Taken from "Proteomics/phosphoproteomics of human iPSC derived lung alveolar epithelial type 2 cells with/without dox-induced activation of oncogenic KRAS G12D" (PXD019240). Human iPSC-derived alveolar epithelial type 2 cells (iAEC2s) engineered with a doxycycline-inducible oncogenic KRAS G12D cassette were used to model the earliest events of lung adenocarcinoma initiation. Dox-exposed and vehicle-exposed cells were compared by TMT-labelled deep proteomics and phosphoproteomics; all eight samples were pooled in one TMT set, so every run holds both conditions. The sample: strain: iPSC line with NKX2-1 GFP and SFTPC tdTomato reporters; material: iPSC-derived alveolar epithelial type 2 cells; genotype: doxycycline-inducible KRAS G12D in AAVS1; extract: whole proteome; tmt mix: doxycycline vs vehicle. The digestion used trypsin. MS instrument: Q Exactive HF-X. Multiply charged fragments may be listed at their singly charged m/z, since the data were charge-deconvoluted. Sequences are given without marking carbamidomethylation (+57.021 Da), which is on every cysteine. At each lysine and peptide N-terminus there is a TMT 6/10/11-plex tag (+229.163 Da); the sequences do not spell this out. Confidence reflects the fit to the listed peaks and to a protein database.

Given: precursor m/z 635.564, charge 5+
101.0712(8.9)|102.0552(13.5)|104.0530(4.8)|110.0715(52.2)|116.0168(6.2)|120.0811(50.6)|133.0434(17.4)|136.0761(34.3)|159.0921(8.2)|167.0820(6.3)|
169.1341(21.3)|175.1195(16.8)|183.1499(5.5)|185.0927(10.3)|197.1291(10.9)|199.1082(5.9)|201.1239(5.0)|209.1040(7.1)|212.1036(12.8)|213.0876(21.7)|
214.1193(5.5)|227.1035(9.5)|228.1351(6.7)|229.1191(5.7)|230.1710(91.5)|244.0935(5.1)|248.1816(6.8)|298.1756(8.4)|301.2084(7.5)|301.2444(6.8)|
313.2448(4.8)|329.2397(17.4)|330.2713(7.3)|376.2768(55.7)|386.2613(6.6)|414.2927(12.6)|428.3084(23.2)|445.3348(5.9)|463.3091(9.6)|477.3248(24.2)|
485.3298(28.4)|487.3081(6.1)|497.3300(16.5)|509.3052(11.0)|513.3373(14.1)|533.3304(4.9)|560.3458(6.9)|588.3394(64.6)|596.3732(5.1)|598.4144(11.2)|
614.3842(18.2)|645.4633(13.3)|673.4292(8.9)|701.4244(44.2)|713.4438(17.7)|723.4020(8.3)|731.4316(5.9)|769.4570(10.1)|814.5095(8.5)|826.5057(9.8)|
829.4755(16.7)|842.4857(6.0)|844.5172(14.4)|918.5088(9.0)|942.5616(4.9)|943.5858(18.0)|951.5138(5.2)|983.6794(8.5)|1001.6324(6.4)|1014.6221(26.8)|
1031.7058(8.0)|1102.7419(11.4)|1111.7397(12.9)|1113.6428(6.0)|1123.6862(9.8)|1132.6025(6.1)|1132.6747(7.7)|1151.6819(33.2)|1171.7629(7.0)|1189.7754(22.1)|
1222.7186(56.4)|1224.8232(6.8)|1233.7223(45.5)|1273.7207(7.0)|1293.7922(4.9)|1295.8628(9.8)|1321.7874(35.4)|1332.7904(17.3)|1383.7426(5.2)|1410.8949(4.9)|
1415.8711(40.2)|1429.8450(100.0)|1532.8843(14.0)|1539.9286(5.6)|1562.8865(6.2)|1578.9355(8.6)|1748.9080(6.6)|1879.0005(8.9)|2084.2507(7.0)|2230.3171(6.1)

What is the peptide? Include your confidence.
  VFGPTIVAHAVPNPDPVTMLQDIKR [secure]

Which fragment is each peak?
m/z 101.07: imm(Q)
m/z 104.05: imm(M)
m/z 110.07: imm(H)
m/z 120.08: imm(F)
m/z 175.12: y1
m/z 230.17: intact tag
m/z 298.18: int(PVT)
m/z 301.24: a1
m/z 329.24: b1
m/z 533.33: b3
m/z 645.46: y3
m/z 731.43: b5
m/z 826.51: b6-H2O
m/z 844.52: b6
m/z 918.51: y14-NH3^2
m/z 943.59: b7
m/z 1001.63: y6
m/z 1014.62: b8
m/z 1123.69: a9
m/z 1132.67: y7
m/z 1151.68: b9
m/z 1222.72: b10
m/z 1233.72: y8
m/z 1293.79: a11
m/z 1321.79: b11
m/z 1332.79: y9
m/z 1429.85: y10
m/z 1532.88: b13

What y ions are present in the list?
y1, y3, y6, y7, y8, y9 and y10.

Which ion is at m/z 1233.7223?
m/z 1233.7223 is labelled y8, which refers to the last 8 residues (TMLQDIKR), charge 1+.

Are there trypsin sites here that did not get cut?
1, on the C-terminal side of K24.

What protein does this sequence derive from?
Rac GTPase-activating protein 1 (RACGAP1, Q9H0H5), residues 499 to 523.